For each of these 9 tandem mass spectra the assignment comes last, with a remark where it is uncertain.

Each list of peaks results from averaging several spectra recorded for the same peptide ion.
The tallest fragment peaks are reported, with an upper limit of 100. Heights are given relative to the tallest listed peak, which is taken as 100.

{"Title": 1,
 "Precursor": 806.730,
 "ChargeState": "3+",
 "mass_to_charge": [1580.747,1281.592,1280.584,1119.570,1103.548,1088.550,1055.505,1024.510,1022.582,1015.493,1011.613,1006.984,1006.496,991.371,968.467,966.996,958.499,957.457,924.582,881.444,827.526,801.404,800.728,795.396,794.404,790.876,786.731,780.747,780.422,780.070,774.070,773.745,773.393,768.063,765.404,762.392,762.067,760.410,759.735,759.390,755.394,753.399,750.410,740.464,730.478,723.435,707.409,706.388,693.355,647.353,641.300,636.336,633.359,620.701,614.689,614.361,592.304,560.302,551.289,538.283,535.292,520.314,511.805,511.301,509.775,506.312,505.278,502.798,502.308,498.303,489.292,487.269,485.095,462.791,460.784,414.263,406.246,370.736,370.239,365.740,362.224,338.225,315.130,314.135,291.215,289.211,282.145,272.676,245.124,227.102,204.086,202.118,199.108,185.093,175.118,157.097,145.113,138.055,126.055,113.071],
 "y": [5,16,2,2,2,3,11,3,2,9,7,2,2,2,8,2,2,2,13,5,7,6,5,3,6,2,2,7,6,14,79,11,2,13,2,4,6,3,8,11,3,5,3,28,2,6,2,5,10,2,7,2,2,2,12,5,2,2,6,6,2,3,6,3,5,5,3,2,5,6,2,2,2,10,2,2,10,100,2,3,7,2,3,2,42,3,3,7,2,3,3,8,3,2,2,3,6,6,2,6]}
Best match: [iTRAQ4plex]-RSRLT[Phospho]PTTPESSSTGTEDK[iTRAQ4plex]
Probability correct: 98%
Theoretical neutral mass: 2417.1679 Da
Matched intensity: 56%
Order not fixed by the main ion series: R1-R3, L4-T5, P6-T8, P9-E10
What each peak is: 370.736 is b5-H3PO4²⁺ | 774.070 is precursor-H3PO4³⁺ | 291.215 is y1 | 740.464 is b5-H3PO4 | 1281.592 is y11 | 1055.505 is y9 | 406.246 is y2 | 693.355 is y5 | 1015.493 is b18-H3PO4²⁺ | 968.467 is y8 | 272.676 is b3²⁺ | 641.300 is y11²⁺ | 794.404 is y6 | 145.113 is whole tag | 509.775 is b7-H2O²⁺ | 1580.747 is y14 | 881.444 is y7 | 800.728 is precursor-H2O³⁺ | 520.314 is b8-H3PO4²⁺ | 795.396 is y6 isotope | 227.102 is int. PE | 199.108 is int. PT | 633.359 is b10-H3PO4²⁺ | 790.876 is y14²⁺ | 636.336 is y4 | 370.239 is b2-H2O | 1006.984 is b17²⁺ | 1119.570 is b8-H2O | 560.302 is b8-H2O²⁺ | 314.135 is int. PES | 966.996 is y17-H3PO4²⁺ | 535.292 is y3

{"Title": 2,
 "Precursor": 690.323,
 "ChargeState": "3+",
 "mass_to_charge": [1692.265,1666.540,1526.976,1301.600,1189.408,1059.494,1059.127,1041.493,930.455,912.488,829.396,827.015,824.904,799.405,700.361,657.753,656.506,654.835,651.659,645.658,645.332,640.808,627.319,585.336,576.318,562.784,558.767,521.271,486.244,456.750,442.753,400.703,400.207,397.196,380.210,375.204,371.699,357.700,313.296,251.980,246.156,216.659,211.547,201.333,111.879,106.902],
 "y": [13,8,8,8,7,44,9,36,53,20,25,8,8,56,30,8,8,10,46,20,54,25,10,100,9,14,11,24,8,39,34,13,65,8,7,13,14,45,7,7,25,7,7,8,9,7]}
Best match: [iTRAQ4plex]-SSGSLS[Phospho]PGLETEDPLEAR
Probability correct: 90%
Other contenders: [iTRAQ4plex]-S[Phospho]SGSLSPGLETEDPLEAR (5%)
Same sequence; the site is what is uncertain.
Theoretical neutral mass: 2067.9483 Da
Matched intensity: 44%
Order not fixed by the main ion series: S1-L5, S6-L9, P14-L15, A17-R18
What each peak is (first sequence): 585.336 is y5 | 799.405 is b8-H3PO4 | 645.332 is b6-H3PO4 | 930.455 is y8 | 1059.494 is y9 | 700.361 is y6 | 829.396 is y7 | 246.156 is y2 | 912.488 is b9-H3PO4 | 375.204 is y3 | 654.835 is y12-H2O²⁺ | 576.318 is b5

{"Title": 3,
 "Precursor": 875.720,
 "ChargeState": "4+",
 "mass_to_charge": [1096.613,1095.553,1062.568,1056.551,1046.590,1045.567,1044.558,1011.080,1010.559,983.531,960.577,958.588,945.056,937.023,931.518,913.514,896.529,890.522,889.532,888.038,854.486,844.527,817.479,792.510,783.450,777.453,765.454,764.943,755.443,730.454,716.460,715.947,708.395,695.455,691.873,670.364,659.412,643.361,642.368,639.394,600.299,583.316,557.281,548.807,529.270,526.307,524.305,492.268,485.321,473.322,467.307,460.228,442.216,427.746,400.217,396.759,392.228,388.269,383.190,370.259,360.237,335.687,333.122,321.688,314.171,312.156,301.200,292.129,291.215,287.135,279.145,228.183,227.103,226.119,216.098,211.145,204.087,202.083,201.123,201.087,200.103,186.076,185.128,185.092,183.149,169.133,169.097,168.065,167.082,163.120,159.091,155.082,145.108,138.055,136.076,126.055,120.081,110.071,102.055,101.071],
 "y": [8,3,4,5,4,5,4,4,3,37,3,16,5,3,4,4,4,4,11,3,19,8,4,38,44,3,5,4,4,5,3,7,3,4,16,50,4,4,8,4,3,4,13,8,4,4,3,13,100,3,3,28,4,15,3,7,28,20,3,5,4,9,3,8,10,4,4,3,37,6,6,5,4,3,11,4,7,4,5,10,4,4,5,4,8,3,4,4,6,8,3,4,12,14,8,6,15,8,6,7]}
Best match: [iTRAQ4plex]-NSNPIIAELSQAMNSGTVLSK[iTRAQ4plex]PS[Phospho]PPLPPK[iTRAQ4plex]
Probability correct: 99%
Theoretical neutral mass: 3498.8523 Da
Matched intensity: 65%
Order not fixed by the main ion series: N1-N3, S10-N14, S15-V18, S20-S23, P25-L26
What each peak is: 485.321 is y3 | 670.364 is b5 | 783.450 is b6 | 792.510 is y6 | 983.531 is b8 | 291.215 is y1 | 460.228 is b3 | 388.269 is y2 | 854.486 is b7 | 958.588 is y8-H3PO4 | 557.281 is b4 | 145.108 is whole tag | 216.098 is int. SQ | 201.087 is int. AE | 314.171 is int. IAE | 1096.613 is b9 | 642.368 is a5 | 844.527 is y14-H3PO4²⁺ | 183.149 is int. PI-CO | 715.947 is y11-H3PO4²⁺ | 101.071 is immonium Q | 396.759 is y6²⁺ | 287.135 is int. SQA | 102.055 is immonium E | 370.259 is y2-H2O | 945.056 is y16-H3PO4²⁺ | 765.454 is y11²⁺ isotope | 185.128 is int. IA | 201.123 is int. LS | 659.412 is y10-H3PO4²⁺ | 202.083 is int. SN | 764.943 is y11²⁺ | 211.145 is int. PI | 200.103 is int. QA | 643.361 is a5 isotope | 360.237 is int. SK[iTRAQ4plex] | 695.455 is y5 | 442.216 is b3-H2O | 708.395 is y10²⁺ | 473.322 is int. LSK[iTRAQ4plex] | 888.038 is y15-H3PO4²⁺ | 716.460 is y11-H3PO4²⁺ isotope | 937.023 is y15²⁺ | 400.217 is int. LSQA | 524.305 is int. PIIAE | 467.307 is y3-H2O | 333.122 is int. MNS

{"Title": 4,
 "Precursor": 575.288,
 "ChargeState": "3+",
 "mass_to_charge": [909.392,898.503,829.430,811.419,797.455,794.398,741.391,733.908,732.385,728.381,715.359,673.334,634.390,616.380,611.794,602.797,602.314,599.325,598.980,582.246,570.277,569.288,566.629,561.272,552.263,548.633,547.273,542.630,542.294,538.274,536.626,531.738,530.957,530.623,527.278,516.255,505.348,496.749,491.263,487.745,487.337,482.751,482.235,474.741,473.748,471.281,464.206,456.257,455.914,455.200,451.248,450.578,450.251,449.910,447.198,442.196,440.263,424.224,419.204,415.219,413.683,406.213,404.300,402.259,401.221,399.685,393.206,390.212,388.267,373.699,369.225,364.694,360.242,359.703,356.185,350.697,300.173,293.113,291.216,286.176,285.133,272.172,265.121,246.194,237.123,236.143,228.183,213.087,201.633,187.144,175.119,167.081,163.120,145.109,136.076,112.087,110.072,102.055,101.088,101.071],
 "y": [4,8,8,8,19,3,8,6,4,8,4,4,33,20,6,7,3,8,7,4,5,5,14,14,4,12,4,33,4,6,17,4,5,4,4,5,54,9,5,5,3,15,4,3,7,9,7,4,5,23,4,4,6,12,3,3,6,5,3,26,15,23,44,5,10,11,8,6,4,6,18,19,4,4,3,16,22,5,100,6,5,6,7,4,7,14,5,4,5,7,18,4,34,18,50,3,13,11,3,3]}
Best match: [iTRAQ4plex]-TRS[Phospho]QETYETLK[iTRAQ4plex]
Probability correct: 98%
Theoretical neutral mass: 1722.8433 Da
Matched intensity: 57%
Order not fixed by the main ion series: T1-R2, Q4-E5
What each peak is: 291.216 is y1 | 505.348 is y3 | 136.076 is immonium Y | 404.300 is y2 | 542.630 is precursor-H3PO4³⁺ | 634.390 is y4 | 415.219 is b6-H3PO4²⁺ | 455.200 is b6-H2O²⁺ | 300.173 is b4-H3PO4²⁺ | 616.380 is y4-H2O | 364.694 is b5-H3PO4²⁺ | 797.455 is y5 | 145.109 is whole tag | 413.683 is b5²⁺ | 236.143 is b3-H3PO4²⁺ | 561.272 is b8-H3PO4²⁺ | 102.055 is immonium E | 471.281 is b3-H3PO4 | 496.749 is b7-H3PO4²⁺ | 829.430 is b6-H3PO4 | 898.503 is y6 | 728.381 is b5-H3PO4 | 265.121 is int. TY | 237.123 is int. TY-CO | 464.206 is b6²⁺ | 611.794 is b9-H3PO4²⁺ | 201.633 is b2²⁺ | 293.113 is int. YE | 285.133 is b3²⁺ | 402.259 is b2 | 569.288 is precursor-H2O³⁺ | 909.392 is b6-H2O | 112.087 is immonium R-NH3 | 101.071 is immonium Q | 487.337 is y3-H2O

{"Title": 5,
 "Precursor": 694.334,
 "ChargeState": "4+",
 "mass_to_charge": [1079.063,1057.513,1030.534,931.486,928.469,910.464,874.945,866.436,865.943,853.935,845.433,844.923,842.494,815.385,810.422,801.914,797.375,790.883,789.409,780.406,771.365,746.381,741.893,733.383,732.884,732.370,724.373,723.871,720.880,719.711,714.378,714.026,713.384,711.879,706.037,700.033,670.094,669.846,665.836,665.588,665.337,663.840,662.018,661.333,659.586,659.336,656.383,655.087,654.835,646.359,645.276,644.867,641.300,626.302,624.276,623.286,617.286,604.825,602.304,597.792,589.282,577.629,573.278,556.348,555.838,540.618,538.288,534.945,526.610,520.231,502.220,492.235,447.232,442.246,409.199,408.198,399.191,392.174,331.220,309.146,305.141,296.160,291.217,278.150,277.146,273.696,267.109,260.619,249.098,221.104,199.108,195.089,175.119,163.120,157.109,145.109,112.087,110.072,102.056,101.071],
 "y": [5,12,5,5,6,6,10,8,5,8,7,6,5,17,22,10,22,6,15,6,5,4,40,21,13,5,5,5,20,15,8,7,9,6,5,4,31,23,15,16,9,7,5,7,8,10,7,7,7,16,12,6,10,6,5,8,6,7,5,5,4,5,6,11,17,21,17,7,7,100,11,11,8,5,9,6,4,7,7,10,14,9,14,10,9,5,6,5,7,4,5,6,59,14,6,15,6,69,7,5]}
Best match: [iTRAQ4plex]-C[Carbamidomethyl]SQPPTIEHGSINLPRS[Phospho]SEERR
Probability correct: 50%
Other contenders: [iTRAQ4plex]-C[Carbamidomethyl]SQPPTIEHGSINLPRSS[Phospho]EERR (40%); [iTRAQ4plex]-C[Carbamidomethyl]SQPPTIEHGS[Phospho]INLPRSSEERR (10%)
Same sequence; the site is what is uncertain.
What each peak is (first sequence): 520.231 is b3 | 110.072 is immonium H | 175.119 is y1 | 741.893 is y13-H3PO4²⁺ | 670.094 is precursor-H3PO4⁴⁺ isotope | 669.846 is precursor-H3PO4⁴⁺ | 797.375 is b6-H2O | 810.422 is y14-H3PO4²⁺ | 815.385 is b6 | 538.288 is int. PPTIE | 145.109 is whole tag | 305.141 is b1 | 1057.513 is b8 | 502.220 is b3-H2O | 492.235 is a3 | 278.150 is int. PPT-H2O | 874.945 is y15-H3PO4²⁺ | 277.146 is a1 | 713.384 is y12-H3PO4²⁺ | 296.160 is int. PPT | 331.220 is y2 | 102.056 is immonium E | 392.174 is b2 | 249.098 is int. EH-H2O | 267.109 is int. EH | 617.286 is b4 | 573.278 is y14³⁺ | 157.109 is y1-H2O | 626.302 is b10²⁺ | 910.464 is b7-H2O | 928.469 is b7 | 195.089 is int. HG | 112.087 is immonium R-NH3 | 790.883 is y13²⁺ | 101.071 is immonium Q | 199.108 is int. PT | 597.792 is b9²⁺ | 1030.534 is y18-H3PO4²⁺ | 931.486 is y16-H3PO4²⁺ | 1079.063 is y19-H3PO4²⁺ | 589.282 is a4

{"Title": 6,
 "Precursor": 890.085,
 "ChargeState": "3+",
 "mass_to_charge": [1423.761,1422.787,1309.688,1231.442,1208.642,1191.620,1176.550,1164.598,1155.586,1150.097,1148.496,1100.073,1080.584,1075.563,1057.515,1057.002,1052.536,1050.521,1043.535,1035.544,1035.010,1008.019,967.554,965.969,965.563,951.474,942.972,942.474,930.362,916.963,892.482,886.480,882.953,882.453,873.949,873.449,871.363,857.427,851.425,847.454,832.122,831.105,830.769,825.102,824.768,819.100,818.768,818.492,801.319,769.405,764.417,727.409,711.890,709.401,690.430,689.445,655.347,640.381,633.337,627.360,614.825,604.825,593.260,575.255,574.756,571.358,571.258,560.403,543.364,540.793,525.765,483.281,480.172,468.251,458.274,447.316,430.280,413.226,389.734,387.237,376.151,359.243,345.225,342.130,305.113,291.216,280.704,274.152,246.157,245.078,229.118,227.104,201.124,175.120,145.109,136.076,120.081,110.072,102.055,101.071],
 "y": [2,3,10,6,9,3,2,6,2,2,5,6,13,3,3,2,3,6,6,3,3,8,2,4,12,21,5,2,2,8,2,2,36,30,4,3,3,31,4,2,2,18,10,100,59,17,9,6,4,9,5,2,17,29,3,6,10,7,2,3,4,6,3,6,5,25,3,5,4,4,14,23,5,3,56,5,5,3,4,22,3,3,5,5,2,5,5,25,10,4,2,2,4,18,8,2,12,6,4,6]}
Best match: [iTRAQ4plex]-ELALS[Phospho]S[Phospho]PEDLTQDFEELK[iTRAQ4plex]R
Probability correct: 99%
Theoretical neutral mass: 2667.2325 Da
Matched intensity: 53%
Order not fixed by the main ion series: P7-E8
What each peak is: 458.274 is b3 | 882.953 is y13²⁺ isotope | 857.427 is precursor-H3PO4³⁺ | 882.453 is y13²⁺ | 571.358 is b4 | 274.152 is b1 | 483.281 is y6²⁺ | 387.237 is b2 | 175.120 is y1 | 711.890 is y10²⁺ | 1080.584 is y7 | 120.081 is immonium F | 965.563 is y6 | 1309.688 is y9 | 655.347 is y9²⁺ | 246.157 is a1 | 1208.642 is y8 | 769.405 is y11²⁺ | 145.109 is whole tag | 916.963 is y14-H3PO4²⁺ | 640.381 is b5-H3PO4 | 604.825 is y8²⁺ | 689.445 is y4 | 818.492 is y5 | 101.071 is immonium Q | 345.225 is y4²⁺ | 560.403 is y3 | 430.280 is a3 | 342.130 is int. PED | 1148.496 is b9-H3PO4 | 447.316 is y2 | 280.704 is y3²⁺ | 873.949 is y13-H2O²⁺ isotope | 543.364 is a4 | 540.793 is y7²⁺ | 245.078 is int. ED | 201.124 is int. DL-CO | 102.055 is immonium E | 1057.515 is y16-H3PO4²⁺ isotope | 1191.620 is y8-NH3 | 1422.787 is y10 | 873.449 is y13-H2O²⁺ | 359.243 is a2 | 1057.002 is y16-H3PO4²⁺ | 227.104 is int. PE | 229.118 is int. DL

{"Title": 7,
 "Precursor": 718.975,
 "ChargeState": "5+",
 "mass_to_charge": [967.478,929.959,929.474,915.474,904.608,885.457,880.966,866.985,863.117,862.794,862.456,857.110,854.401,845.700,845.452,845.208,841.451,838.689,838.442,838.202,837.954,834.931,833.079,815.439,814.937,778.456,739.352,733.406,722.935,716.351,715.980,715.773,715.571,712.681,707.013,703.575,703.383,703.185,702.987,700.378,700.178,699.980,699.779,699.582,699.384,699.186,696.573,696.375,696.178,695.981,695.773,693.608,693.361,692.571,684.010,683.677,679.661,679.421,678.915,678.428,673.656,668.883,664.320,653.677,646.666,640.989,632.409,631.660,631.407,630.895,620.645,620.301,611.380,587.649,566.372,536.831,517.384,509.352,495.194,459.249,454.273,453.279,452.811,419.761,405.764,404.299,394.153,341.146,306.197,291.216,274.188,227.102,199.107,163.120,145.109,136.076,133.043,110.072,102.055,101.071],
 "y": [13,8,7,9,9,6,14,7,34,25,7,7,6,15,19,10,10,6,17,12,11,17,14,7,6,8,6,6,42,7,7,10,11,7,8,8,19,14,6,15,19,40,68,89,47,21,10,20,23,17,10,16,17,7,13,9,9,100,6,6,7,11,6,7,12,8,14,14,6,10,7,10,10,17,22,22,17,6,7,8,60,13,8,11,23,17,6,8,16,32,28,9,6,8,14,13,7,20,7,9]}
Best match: [iTRAQ4plex]-IK[iTRAQ4plex]NGHS[Phospho]PERPTASDC[Carbamidomethyl]QSPENIK[iTRAQ4plex]DILK[iTRAQ4plex]
Probability correct: 95%
Theoretical neutral mass: 3589.8411 Da
Matched intensity: 55%
Order not fixed by the main ion series: I1-H5, P7-D14
What each peak is: 679.421 is y9²⁺ | 699.582 is precursor-H3PO4⁵⁺ isotope | 699.779 is precursor-H3PO4⁵⁺ 2nd isotope | 454.273 is b6-H3PO4²⁺ | 699.384 is precursor-H3PO4⁵⁺ | 722.935 is y10²⁺ | 699.980 is precursor-H3PO4⁵⁺ 3rd isotope | 863.117 is y20³⁺ isotope | 291.216 is y1 | 274.188 is y1-NH3 | 862.794 is y20³⁺ | 566.372 is y7²⁺ | 110.072 is immonium H | 404.299 is y2 | 517.384 is y3 | 632.409 is y4 | 145.109 is whole tag | 880.966 is b14-H3PO4²⁺ | 453.279 is y9³⁺ | 715.571 is precursor-NH3⁵⁺ | 419.761 is b5²⁺ | 841.451 is int. PENIK[iTRAQ4plex]D | 715.773 is precursor-NH3⁵⁺ isotope | 620.301 is b14³⁺ | 630.895 is y8²⁺ | 101.071 is immonium Q | 904.608 is y5 | 341.146 is int. PEN | 778.456 is y11-NH3²⁺ | 452.811 is y5²⁺ | 929.959 is b14²⁺ | 866.985 is y12²⁺ | 102.055 is immonium E | 133.043 is immonium C(cam) | 620.645 is b14³⁺ isotope | 715.980 is precursor-NH3⁵⁺ 2nd isotope | 673.656 is b15³⁺ | 631.407 is y8²⁺ isotope | 509.352 is y6²⁺

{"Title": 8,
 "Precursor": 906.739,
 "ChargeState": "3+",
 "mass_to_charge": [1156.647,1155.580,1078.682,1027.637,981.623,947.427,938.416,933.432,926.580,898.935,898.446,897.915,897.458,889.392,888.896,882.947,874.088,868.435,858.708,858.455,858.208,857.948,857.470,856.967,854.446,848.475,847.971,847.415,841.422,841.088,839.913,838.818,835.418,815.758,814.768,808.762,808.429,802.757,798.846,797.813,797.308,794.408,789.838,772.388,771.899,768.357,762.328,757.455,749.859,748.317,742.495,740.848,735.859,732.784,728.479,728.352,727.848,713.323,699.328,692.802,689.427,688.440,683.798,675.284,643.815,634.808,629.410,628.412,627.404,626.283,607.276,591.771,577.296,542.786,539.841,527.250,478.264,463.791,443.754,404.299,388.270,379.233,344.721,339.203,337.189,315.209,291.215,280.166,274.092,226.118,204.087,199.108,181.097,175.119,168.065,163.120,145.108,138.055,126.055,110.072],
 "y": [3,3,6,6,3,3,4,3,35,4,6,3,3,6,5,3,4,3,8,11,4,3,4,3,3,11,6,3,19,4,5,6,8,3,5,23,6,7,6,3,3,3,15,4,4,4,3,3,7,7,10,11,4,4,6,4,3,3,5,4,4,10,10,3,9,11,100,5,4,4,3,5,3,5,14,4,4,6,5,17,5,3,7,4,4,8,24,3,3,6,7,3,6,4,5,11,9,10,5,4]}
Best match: [iTRAQ4plex]-K[iTRAQ4plex]RDS[Phospho]ES[Phospho]ES[Phospho]DETPTVPQLK[iTRAQ4plex]
Probability correct: 98%
Theoretical neutral mass: 2717.1965 Da
Matched intensity: 36%
Order not fixed by the main ion series: K1-D3, S4-T11, P12-T13, P15-Q16
What each peak is: 629.410 is y4 | 926.580 is y7 | 291.215 is y1 | 404.299 is y2 | 688.440 is b3 | 145.108 is whole tag | 315.209 is y4²⁺ | 344.721 is b3²⁺ | 463.791 is y7²⁺ | 728.479 is y5 | 591.771 is b7-H3PO4²⁺ | 443.754 is b5-H3PO4²⁺ | 339.203 is int. PQL | 527.250 is b6-H3PO4²⁺ | 732.784 is b9-H3PO4²⁺ | 874.088 is precursor-H3PO4³⁺ | 797.813 is b10-H3PO4²⁺ isotope | 379.233 is b4-H3PO4²⁺ | 797.308 is b10-H3PO4²⁺ | 757.455 is b4-H3PO4

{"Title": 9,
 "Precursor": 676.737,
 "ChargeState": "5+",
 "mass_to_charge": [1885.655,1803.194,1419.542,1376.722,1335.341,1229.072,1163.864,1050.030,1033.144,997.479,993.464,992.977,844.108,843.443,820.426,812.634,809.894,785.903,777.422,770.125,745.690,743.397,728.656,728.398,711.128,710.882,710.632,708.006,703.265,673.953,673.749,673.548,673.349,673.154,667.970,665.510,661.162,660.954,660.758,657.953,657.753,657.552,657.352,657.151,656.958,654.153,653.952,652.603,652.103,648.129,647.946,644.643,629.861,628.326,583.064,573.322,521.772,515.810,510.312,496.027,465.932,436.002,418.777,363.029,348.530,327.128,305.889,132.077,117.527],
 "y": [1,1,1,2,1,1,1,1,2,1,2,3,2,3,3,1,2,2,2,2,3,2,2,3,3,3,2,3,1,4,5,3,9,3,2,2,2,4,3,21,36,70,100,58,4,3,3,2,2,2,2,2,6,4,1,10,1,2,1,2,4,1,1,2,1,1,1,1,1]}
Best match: [iTRAQ4plex]-ENGLK[iTRAQ4plex]ESVIHIS[Phospho]K[iTRAQ4plex]ET[Phospho]LHEDK[iTRAQ4plex]T[Phospho]R
Probability correct: 50%
What each peak is: 657.352 is precursor-H3PO4⁵⁺ isotope | 657.552 is precursor-H3PO4⁵⁺ 2nd isotope | 657.151 is precursor-H3PO4⁵⁺ | 657.753 is precursor-H3PO4⁵⁺ 3rd isotope | 573.322 is b8²⁺ | 673.349 is precursor-NH3⁵⁺ | 629.861 is b9²⁺ | 673.749 is precursor-NH3⁵⁺ 2nd isotope | 628.326 is y3 | 465.932 is b10³⁺ | 673.953 is precursor-NH3⁵⁺ 3rd isotope | 708.006 is y13³⁺ | 673.154 is precursor-H2O⁵⁺ | 992.977 is y12²⁺ | 673.548 is precursor-NH3⁵⁺ isotope | 745.690 is y14³⁺ | 993.464 is y12²⁺ isotope | 1376.722 is b19²⁺

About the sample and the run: The sample material stems from Mus musculus. Peptides were fragmented with HCD.